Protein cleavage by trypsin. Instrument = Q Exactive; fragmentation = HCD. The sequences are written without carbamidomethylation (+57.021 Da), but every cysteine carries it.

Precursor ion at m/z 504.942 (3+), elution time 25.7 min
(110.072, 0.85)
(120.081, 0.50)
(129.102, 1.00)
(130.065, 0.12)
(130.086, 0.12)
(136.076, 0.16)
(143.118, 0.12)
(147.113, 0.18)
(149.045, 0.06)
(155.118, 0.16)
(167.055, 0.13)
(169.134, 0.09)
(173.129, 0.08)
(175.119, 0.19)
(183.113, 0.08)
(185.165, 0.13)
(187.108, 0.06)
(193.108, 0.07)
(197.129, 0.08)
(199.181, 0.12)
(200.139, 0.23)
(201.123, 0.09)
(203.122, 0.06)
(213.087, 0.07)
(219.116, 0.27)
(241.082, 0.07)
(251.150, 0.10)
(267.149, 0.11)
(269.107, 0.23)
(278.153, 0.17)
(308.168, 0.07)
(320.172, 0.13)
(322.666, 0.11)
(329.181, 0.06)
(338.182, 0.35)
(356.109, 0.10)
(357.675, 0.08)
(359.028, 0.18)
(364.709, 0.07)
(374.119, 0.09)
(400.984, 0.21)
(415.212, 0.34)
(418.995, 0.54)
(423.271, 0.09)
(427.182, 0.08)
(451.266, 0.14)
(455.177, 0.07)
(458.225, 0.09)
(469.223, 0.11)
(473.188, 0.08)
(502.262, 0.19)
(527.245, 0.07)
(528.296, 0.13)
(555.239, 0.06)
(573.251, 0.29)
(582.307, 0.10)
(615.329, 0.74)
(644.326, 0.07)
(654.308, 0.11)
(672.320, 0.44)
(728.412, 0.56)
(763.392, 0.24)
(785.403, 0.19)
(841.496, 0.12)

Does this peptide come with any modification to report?
Nope.

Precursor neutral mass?
Result 1511.804 Da; calc: (m/z − 1.00728) × 3.

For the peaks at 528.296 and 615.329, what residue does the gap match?
The gap comes to 87.033. The residue that fits is serine (S), residue mass 87.032.

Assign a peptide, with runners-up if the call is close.
AKEEDVLLSLHMK
Certainty: 99%

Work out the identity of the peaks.
y1-H2O at 129.102; immonium H at 110.072; y5 at 615.329; y6 at 728.412; b6 at 672.320; internal-SLH at 338.182; y3 at 415.212; b5 at 573.251; b2 at 200.139; internal-HM at 269.107; b7 at 785.403; y1 at 147.113; y2 at 278.153; internal-LSLH at 451.266; y4 at 528.296; internal-SLH-H2O at 320.172; y1-NH3 at 130.086; y7 at 841.496; internal-SLHM at 469.223; b6-H2O at 654.308; internal-EED-H2O at 356.109; internal-LH at 251.150; internal-LS at 201.123; b4 at 458.225; internal-EED at 374.119; internal-LS-CO at 173.129; internal-EEDV at 473.188; b2-NH3 at 183.113; y5++ at 308.168; y6++ at 364.709; a6 at 644.326; b5-H2O at 555.239; b3 at 329.181

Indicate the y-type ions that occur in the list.
y1, y2, y3, y4, y5, y6 and y7.